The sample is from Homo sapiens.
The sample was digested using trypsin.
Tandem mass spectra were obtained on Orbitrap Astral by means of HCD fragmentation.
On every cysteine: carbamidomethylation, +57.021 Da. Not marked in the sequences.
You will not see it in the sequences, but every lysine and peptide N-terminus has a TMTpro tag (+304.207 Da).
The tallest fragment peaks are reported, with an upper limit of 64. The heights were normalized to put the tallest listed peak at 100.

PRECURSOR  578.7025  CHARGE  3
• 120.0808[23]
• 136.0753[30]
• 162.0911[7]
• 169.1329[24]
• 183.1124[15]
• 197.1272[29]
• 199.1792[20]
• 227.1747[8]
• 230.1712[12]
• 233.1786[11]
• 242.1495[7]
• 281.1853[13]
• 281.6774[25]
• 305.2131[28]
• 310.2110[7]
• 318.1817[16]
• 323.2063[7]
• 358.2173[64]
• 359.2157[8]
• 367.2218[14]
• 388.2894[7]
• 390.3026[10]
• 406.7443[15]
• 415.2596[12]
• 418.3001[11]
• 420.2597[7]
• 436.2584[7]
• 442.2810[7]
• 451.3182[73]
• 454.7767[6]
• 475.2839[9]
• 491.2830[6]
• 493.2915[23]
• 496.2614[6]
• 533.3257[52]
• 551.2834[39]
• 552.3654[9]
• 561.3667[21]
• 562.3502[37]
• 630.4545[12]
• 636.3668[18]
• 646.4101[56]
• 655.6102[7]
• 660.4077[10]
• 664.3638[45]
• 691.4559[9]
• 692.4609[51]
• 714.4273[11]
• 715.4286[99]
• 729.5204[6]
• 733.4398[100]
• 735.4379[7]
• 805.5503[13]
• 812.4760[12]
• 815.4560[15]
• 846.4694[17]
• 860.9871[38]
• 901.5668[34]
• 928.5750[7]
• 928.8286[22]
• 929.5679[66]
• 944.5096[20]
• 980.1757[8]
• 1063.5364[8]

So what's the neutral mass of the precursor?
1733.086 Da, i.e. (m/z − 1.00728) × 3.

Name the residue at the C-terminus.
Lysine [K].

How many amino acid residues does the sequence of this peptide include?
The peptide is 10 residues long.

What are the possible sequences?
IDISPVLLQK
Confidence: firm
Other candidates: none found

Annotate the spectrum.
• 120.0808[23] ?
• 136.0753[30] ?
• 162.0911[7] ?
• 169.1329[24] internal PV-CO
• 183.1124[15] ?
• 197.1272[29] internal PV
• 199.1792[20] internal LL-CO
• 227.1747[8] internal LL
• 230.1712[12] ?
• 233.1786[11] ?
• 242.1495[7] internal LQ
• 281.1853[13] ?
• 281.6774[25] y(2)-NH3++
• 305.2131[28] whole tag
• 310.2110[7] internal PVL
• 318.1817[16] ?
• 323.2063[7] ?
• 358.2173[64] ?
• 359.2157[8] ?
• 367.2218[14] ?
• 388.2894[7] ?
• 390.3026[10] a(1)
• 406.7443[15] ?
• 415.2596[12] ?
• 418.3001[11] b(1)
• 420.2597[7] ?
• 436.2584[7] ?
• 442.2810[7] ?
• 451.3182[73] y(1)
• 454.7767[6] ?
• 475.2839[9] ?
• 491.2830[6] ?
• 493.2915[23] ?
• 496.2614[6] ?
• 533.3257[52] b(2)
• 551.2834[39] ?
• 552.3654[9] ?
• 561.3667[21] y(2)-H2O
• 562.3502[37] y(2)-NH3
• 630.4545[12] ?
• 636.3668[18] ?
• 646.4101[56] b(3)
• 655.6102[7] ?
• 660.4077[10] ?
• 664.3638[45] ?
• 691.4559[9] ?
• 692.4609[51] y(3)
• 714.4273[11] ?
• 715.4286[99] b(4)-H2O
• 729.5204[6] ?
• 733.4398[100] b(4)
• 735.4379[7] ?
• 805.5503[13] y(4)
• 812.4760[12] b(5)-H2O
• 815.4560[15] ?
• 846.4694[17] ?
• 860.9871[38] ?
• 901.5668[34] a(6)
• 928.5750[7] ?
• 928.8286[22] ?
• 929.5679[66] b(6)
• 944.5096[20] ?
• 980.1757[8] ?
• 1063.5364[8] ?

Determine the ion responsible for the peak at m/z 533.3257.
The ion observed at m/z 533.3257 is b(2). It represents the first 2 residues (ID), charge 1+.